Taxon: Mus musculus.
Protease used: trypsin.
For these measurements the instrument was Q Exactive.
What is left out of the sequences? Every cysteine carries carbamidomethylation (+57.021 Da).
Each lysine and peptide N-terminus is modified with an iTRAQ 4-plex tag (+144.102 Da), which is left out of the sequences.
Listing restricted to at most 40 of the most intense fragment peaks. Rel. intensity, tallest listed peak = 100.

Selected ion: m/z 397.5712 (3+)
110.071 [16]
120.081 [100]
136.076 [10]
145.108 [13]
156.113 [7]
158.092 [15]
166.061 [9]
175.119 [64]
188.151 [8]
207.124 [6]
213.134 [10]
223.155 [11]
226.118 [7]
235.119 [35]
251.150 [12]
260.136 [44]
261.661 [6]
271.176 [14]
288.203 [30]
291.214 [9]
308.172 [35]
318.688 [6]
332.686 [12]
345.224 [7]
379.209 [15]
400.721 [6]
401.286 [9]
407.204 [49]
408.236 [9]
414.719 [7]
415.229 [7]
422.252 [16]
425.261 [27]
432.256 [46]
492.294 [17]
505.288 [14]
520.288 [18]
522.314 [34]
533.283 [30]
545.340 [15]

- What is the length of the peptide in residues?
  9 residues long.

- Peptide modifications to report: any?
  No.

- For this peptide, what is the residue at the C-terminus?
  Residue: arginine (R).

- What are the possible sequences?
  YPQLLSGIR (confidence 0.99)

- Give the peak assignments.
  136.076  imm Y
145.108  cleaved tag
158.092  y1-17
175.119  y1
271.176  y2-17
288.203  y2
308.172  b1
345.224  y3
415.229  y4-17
432.256  y4
505.288  a3
533.283  b3
545.340  y5